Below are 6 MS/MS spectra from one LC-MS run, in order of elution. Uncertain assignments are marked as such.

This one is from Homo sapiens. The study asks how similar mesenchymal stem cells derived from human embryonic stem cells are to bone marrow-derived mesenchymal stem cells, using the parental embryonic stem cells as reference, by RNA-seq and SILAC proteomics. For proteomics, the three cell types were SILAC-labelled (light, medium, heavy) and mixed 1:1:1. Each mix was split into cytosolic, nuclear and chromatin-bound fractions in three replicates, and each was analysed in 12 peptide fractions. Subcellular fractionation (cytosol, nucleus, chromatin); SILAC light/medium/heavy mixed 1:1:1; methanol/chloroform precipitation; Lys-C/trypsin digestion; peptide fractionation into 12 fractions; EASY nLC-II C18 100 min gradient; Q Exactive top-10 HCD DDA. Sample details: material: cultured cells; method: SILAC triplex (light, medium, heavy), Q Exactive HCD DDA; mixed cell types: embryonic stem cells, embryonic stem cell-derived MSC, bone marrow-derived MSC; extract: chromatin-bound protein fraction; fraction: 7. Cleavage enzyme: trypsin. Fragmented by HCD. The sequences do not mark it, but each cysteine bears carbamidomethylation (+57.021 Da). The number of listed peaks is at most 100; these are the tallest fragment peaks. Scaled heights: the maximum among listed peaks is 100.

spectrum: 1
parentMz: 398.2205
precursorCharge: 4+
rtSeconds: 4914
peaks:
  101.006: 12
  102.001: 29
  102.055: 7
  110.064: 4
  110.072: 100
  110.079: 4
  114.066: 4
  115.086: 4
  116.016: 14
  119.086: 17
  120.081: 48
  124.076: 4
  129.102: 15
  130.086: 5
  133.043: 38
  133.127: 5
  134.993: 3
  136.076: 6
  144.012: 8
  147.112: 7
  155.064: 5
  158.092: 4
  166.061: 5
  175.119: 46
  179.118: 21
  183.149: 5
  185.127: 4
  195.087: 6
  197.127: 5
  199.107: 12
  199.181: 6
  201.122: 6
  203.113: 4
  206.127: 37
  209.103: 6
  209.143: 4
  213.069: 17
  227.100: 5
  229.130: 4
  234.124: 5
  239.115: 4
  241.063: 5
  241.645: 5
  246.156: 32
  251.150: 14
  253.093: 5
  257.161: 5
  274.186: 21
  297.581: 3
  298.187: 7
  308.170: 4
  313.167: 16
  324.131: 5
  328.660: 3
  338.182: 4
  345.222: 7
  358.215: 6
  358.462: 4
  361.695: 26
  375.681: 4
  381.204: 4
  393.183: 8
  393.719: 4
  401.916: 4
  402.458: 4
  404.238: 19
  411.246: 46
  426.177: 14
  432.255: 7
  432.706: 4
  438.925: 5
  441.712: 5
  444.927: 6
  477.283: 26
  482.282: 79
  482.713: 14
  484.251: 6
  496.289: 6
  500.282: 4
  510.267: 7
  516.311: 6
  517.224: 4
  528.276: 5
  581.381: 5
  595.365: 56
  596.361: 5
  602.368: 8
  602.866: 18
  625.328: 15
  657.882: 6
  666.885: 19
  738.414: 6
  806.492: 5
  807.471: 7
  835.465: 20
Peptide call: CPELREPLLAHVR, very strong
Theoretical neutral mass: 1588.8508 Da | Taxon: Homo sapiens | Neutral mass: 1588.853 Da
Peak assignments: 110.072 [H immonium]; 482.282 [y4]; 595.365 [y5]; 411.246 [y3]; 175.119 [y1]; 133.043 [a1]; 206.127 [y3^2]; 477.283 [y12^3]; 274.186 [y2]; 666.885 [y11^2]; 625.328 [int. PELRE]; 199.107 [int. PE-CO]; 393.183 [b6^2]; 602.368 [y10^2]; 298.187 [y5^2]; 102.055 [E immonium]; 444.927 [y11^3]; 209.103 [int. AH]; 496.289 [int. PELR]; 657.882 [y11-H2O^2]; 528.276 [int. ELRE]; 441.712 [b7^2]; 241.645 [y4^2]; 227.100 [int. PE]; 257.161 [y2-NH3]; 432.706 [b7-H2O^2]; 393.719 [precursor-H2O^4]; 185.127 [int. LA]; 308.170 [int. AHV]; 158.092 [y1-NH3]; 401.916 [y10^3]; 328.660 [b5^2]

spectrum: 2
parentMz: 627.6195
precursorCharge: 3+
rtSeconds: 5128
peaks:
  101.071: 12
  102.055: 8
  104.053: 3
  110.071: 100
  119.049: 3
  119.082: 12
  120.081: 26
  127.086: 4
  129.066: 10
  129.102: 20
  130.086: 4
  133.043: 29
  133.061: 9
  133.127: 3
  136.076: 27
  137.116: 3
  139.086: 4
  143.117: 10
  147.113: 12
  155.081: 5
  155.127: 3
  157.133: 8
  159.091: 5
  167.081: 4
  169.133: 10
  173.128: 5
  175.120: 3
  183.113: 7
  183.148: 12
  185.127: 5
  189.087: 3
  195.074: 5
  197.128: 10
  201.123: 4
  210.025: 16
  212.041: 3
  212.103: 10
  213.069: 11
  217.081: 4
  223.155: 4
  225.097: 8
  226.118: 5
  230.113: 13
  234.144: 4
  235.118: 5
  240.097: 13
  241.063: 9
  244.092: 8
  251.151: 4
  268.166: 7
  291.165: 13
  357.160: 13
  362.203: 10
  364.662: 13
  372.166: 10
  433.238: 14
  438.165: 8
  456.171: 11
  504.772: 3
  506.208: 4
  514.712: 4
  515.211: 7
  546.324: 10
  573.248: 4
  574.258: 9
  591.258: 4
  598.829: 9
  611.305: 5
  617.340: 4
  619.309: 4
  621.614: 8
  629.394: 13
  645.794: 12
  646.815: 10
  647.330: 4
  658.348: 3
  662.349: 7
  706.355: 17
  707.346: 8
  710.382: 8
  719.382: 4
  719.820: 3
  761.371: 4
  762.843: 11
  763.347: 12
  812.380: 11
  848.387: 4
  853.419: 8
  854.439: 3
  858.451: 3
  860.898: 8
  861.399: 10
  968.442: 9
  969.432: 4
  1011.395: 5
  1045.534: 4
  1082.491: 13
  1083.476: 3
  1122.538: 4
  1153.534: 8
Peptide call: CPVAYHANDFCLAAGSK, very strong
Theoretical neutral mass: 1879.8345 Da | Taxon: Homo sapiens | Neutral mass: 1879.837 Da
Peak assignments: 110.071 [H immonium]; 133.043 [a1]; 136.076 [Y immonium]; 120.081 [F immonium]; 129.102 [y1-H2O]; 706.355 [y7]; 433.238 [y5]; 357.160 [b3]; 364.662 [b6^2]; 291.165 [y3]; 1082.491 [y10]; 645.794 [y12^2]; 101.071 [int. AG-CO]; 763.347 [y14^2 isotope]; 147.113 [y1]; 762.843 [y14^2]; 812.380 [y15^2]; 861.399 [y16^2 isotope]; 546.324 [y6]; 197.128 [int. PV]; 169.133 [int. PV-CO]; 372.166 [int. AYH]; 129.066 [int. AG]; 362.203 [y4]; 968.442 [y9]; 157.133 [int. LA-CO]; 1153.534 [y11]; 621.614 [precursor-H2O^3]; 860.898 [y16^2]; 853.419 [y8]; 268.166 [int. PVA]; 185.127 [int. LA]; 1011.395 [b9-NH3]; 130.086 [y1-NH3]; 234.144 [y2]; 591.258 [b5]; 514.712 [b9^2]; 573.248 [b5-H2O]; 506.208 [b9-NH3^2]

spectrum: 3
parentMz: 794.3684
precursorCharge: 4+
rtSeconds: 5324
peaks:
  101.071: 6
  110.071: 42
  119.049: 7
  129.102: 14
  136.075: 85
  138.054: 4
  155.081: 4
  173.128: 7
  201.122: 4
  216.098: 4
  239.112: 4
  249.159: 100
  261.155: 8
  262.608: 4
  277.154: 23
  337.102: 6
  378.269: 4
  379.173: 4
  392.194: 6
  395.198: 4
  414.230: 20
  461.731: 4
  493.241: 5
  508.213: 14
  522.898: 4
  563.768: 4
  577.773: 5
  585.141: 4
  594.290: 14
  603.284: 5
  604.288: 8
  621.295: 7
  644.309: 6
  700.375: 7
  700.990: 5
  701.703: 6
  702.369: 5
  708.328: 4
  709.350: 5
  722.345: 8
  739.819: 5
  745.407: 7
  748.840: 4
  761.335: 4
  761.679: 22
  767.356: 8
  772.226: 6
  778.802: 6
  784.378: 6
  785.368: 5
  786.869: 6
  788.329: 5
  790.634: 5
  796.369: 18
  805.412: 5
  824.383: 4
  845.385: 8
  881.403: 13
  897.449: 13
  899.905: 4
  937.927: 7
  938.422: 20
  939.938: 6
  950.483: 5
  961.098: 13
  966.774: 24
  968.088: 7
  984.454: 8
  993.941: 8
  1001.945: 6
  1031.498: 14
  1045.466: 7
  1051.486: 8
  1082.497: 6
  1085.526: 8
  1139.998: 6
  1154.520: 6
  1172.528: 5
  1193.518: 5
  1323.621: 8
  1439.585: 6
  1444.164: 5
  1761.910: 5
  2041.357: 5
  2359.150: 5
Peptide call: YISGPHELSTSQNDNAHLQCSLQTTMNK, strong
Theoretical neutral mass: 3173.4506 Da | Taxon: Homo sapiens | Neutral mass: 3173.444 Da
Peak assignments: 249.159 [a2]; 136.075 [Y immonium]; 110.071 [H immonium]; 966.774 [y26^3]; 277.154 [b2]; 594.290 [y5]; 129.102 [y1-H2O]; 897.449 [b8]; 722.345 [y6]; 1323.621 [y11]; 261.155 [y2]; 1085.526 [b10]; 937.927 [y16^2]; 1045.466 [y18^2]; 173.128 [int. IS-CO]; 392.194 [y3]; 101.071 [Q immonium]; 1001.945 [y17^2]; 1082.497 [y9]; 493.241 [y4]; 577.773 [b11-H2O^2]; 1193.518 [y10-NH3]; 201.122 [int. IS]; 461.731 [y8^2]; 216.098 [int. SQ]; 379.173 [int. SGPH]; 155.081 [int. GP]

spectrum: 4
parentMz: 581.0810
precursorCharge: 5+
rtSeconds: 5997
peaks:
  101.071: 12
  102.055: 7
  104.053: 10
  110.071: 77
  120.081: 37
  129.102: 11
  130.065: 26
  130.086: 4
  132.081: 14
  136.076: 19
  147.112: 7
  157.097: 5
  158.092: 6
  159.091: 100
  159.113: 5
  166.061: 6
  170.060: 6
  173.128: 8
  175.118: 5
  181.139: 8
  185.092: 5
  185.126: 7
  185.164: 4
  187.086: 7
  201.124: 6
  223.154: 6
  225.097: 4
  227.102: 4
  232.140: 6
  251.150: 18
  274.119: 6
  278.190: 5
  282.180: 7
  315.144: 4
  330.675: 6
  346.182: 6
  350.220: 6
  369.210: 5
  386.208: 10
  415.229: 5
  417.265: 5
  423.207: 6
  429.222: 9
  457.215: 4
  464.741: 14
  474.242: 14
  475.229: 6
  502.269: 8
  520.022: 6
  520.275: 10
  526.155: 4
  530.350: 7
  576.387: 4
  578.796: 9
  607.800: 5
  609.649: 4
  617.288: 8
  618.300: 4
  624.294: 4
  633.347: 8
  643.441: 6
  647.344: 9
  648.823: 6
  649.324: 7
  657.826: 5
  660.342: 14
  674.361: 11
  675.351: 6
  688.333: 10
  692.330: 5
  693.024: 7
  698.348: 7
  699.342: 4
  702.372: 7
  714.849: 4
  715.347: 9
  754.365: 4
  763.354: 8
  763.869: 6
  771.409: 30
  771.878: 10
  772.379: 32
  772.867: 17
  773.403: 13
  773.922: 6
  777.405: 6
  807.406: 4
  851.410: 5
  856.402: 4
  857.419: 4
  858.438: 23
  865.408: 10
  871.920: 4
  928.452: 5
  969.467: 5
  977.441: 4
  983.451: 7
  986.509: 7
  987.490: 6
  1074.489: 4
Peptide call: ERHPISHAIDGTNN(+0.98)WWQSPSIQNGR, weak; ERHPISHAIDGTN(+0.98)NWWQSPSIQNGR, weak; ERHPISHAIDGTNNWWQ(+0.98)SPSIQNGR, very weak
Taxon: Homo sapiens | Neutral mass: 2900.369 Da
Peak assignments for the leading candidate: 159.091 [W immonium]; 110.071 [H immonium]; 771.409 [y7]; 858.438 [y8]; 474.242 [y4]; 464.741 [b8^2]; 101.071 [Q immonium]; 674.361 [y6]; 386.208 [y7^2]; 865.408 [b15^2]; 429.222 [b7^2]; 578.796 [b10^2]; 763.354 [b14-H2O^2]; 173.128 [int. IS-CO]; 633.347 [b5]; 185.126 [int. AI]; 649.324 [b12-NH3^2]; 986.509 [y9]; 702.372 [b6-H2O]; 102.055 [a1]; 158.092 [y1-NH3]; 201.124 [int. IS]; 648.823 [b12-H2O^2]; 232.140 [y2]; 346.182 [y3]; 423.207 [b3]; 185.092 [int. SP]; 157.097 [int. SP-CO]; 175.118 [y1]; 969.467 [y9-NH3]; 657.826 [b12^2]; 225.097 [int. SH]; 315.144 [int. WQ]; 457.215 [y4-NH3]; 856.402 [b15-H2O^2]; 714.849 [b13^2]

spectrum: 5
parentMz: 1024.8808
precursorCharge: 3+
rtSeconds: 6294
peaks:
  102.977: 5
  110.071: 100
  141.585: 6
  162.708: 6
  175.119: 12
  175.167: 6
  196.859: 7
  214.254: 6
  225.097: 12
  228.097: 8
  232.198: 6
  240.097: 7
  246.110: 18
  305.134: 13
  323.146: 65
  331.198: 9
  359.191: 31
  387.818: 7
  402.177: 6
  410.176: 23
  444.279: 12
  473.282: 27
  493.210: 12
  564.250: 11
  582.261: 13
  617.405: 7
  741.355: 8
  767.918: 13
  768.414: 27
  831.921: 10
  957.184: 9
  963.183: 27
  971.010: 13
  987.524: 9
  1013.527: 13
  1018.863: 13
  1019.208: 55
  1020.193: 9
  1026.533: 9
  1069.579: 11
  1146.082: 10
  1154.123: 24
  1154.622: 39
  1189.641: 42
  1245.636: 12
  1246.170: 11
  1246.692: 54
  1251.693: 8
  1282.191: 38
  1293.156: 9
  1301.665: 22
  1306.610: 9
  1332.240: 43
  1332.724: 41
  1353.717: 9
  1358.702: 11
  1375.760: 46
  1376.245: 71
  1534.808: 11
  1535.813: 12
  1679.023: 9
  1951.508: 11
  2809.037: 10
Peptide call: NAHSTAIAGLTFLHREPLLVTNGADNALR, strong
Theoretical neutral mass: 3071.6265 Da | Taxon: Homo sapiens | Neutral mass: 3071.621 Da
Peak assignments: 110.071 [H immonium]; 323.146 [b3]; 1019.208 [precursor-NH3^3]; 1375.760 [y26^2]; 1332.240 [y25^2]; 1189.641 [y22^2]; 1154.622 [y21^2 isotope]; 963.183 [y27^3]; 473.282 [y4]; 1154.123 [y21^2]; 410.176 [b4]; 1018.863 [precursor-H2O^3]; 582.261 [b6]; 305.134 [b3-H2O]; 225.097 [int. HS]; 493.210 [b5-H2O]; 175.119 [y1]; 1246.170 [y23^2]; 564.250 [b6-H2O]

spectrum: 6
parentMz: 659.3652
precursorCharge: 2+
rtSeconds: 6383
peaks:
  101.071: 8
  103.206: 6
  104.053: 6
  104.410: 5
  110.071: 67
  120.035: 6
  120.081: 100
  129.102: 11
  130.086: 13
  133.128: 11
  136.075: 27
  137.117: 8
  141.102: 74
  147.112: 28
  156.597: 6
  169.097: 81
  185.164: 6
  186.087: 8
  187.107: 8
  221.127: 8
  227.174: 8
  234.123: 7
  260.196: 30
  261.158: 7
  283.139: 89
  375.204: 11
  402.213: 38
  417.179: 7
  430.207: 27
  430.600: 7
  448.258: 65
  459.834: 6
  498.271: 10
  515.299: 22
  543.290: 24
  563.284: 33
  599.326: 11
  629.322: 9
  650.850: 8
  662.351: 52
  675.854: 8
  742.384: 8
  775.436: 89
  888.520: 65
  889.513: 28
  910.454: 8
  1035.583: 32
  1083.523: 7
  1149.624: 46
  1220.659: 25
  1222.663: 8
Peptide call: PANFLIVDGMLK, very strong
Theoretical neutral mass: 1316.7162 Da | Taxon: Homo sapiens | Neutral mass: 1316.716 Da
Peak assignments: 120.081 [F immonium]; 775.436 [y7]; 283.139 [b3]; 169.097 [b2]; 141.102 [a2]; 448.258 [y4]; 888.520 [y8]; 662.351 [y6]; 1149.624 [y10]; 402.213 [a4]; 563.284 [y5]; 1035.583 [y9]; 260.196 [y2]; 147.112 [y1]; 430.207 [b4]; 1220.659 [y11]; 543.290 [b5]; 515.299 [a5]; 130.086 [y1-NH3]; 129.102 [y1-H2O]; 375.204 [int. NFL]; 186.087 [int. AN]; 227.174 [int. LI]; 650.850 [precursor-NH3^2]; 417.179 [int. DGML]; 261.158 [int. FL]; 104.053 [M immonium]